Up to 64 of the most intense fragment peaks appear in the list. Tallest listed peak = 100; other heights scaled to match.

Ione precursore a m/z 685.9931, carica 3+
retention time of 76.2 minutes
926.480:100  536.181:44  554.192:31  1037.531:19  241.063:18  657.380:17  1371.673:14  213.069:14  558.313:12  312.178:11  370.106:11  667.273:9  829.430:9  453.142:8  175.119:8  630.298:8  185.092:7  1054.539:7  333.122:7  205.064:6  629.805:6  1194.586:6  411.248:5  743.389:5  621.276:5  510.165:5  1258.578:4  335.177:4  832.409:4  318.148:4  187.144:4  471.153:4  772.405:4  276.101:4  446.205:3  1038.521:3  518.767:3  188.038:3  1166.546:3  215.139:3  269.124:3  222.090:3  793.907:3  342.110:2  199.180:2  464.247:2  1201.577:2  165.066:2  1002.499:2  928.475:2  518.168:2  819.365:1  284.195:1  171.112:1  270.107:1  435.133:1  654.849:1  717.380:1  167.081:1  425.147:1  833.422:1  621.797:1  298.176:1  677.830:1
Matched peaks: 175.119 [y1 +R], 312.178 [y2 +H], 411.248 [y3 +V], 558.313 [y4 +F], 657.380 [y5 +V], 772.405 [y6 +D], 829.430 [y7 +G], 926.480 [y8 +P], 1054.539 [y9 +Q], 1201.577 [y10 +M[+15.9949]], 629.805 [y11(2+) +G], 1371.673 [y12 +L], 241.063 [b2 +C[+39.9949]P], 370.106 [b3 +E], 471.153 [b4 +T], 518.767 [y9-H2O(2+)], 677.830 [y12-NH3(2+)], 453.142 [b4-H2O], 554.192 [b5-H2O], 667.273 [b6-H2O], 213.069 [a2], 342.110 [a3], 171.112 [int. LG], 187.144 [int. TI-CO], 205.064 [int. GM[+15.9949]], 215.139 [int. TI], 270.107 [int. PGD], 276.101 [int. M[+15.9949]Q], 284.195 [int. ILG], 318.148 [int. LGM[+15.9949]], 333.122 [int. GM[+15.9949]Q], 446.205 [int. LGM[+15.9949]Q]
Candidates, best first:
1. C[+39.9949]PETTILGM[+15.9949]QPGDVFVHR [0.75]
2. none of these [0.25]

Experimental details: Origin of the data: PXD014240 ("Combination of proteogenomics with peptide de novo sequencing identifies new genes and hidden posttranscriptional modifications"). The sample analysed here came from Sordaria macrospora. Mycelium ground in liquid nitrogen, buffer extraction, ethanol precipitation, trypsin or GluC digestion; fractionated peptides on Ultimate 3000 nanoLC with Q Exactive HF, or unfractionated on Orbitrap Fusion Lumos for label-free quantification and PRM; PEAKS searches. Experimental condition: strain: R19027 (wild type); genotype: wild type; genome: PRJNA391581; material: mycelium; time: 7 days; medium: BMM liquid medium; method: trypsin digestion, pH 8. The digestion used trypsin.